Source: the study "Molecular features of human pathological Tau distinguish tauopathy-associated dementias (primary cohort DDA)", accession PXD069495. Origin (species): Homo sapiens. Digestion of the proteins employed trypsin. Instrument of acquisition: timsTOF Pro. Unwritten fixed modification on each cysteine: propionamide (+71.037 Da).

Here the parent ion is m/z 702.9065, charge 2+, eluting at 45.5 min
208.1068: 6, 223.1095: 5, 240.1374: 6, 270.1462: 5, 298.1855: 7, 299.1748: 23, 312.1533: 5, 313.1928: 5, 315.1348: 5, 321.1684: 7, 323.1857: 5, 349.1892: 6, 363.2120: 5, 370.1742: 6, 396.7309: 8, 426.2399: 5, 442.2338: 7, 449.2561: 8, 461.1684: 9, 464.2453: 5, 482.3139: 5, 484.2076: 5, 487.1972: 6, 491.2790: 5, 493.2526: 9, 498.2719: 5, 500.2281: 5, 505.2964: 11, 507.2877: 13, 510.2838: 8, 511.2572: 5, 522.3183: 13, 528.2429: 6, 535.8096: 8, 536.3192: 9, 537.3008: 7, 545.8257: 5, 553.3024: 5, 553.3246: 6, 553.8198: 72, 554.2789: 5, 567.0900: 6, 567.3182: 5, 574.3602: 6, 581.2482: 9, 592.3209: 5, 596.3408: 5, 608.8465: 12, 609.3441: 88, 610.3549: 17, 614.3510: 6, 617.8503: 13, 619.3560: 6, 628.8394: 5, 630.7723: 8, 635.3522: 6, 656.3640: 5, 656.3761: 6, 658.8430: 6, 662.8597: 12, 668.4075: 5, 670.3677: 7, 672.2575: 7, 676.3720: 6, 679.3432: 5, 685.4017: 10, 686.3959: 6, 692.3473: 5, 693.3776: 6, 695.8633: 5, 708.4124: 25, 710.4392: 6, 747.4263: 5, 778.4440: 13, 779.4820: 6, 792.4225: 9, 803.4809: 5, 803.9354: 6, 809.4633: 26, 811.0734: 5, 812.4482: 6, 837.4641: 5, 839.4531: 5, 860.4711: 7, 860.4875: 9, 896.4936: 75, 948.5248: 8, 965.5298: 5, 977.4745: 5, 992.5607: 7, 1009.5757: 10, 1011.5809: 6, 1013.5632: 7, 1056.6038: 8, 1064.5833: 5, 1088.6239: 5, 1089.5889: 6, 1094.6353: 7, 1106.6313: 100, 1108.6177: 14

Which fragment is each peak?
| m/z | ion |
|---|---|
| 522.32 | y4 |
| 609.34 | y5 |
| 708.41 | y6 |
| 809.46 | y7 |
| 896.49 | y8 |
| 1009.58 | y9 |
| 505.30 | y9++ |
| 1106.63 | y10 |
| 553.82 | y10++ |
| 617.85 | y11++ |
| 299.17 | b3 |
| 596.34 | b6 |
| 592.32 | y5-NH3 |
| 792.42 | y7-NH3 |
| 992.56 | y9-NH3 |
| 1088.62 | y10-H2O |
| 1089.59 | y10-NH3 |
| 608.85 | y11-H2O++ |
| 778.44 | b8-H2O |

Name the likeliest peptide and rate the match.
GLQPISTVSPLHR (secure)

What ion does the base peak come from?
m/z: 1106.6313 | Ion: y10 | Description: the last 10 residues (PISTVSPLHR), charge 1+

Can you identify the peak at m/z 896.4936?
The m/z 896.4936 peak is y8, meaning the last 8 residues (STVSPLHR), charge 1+.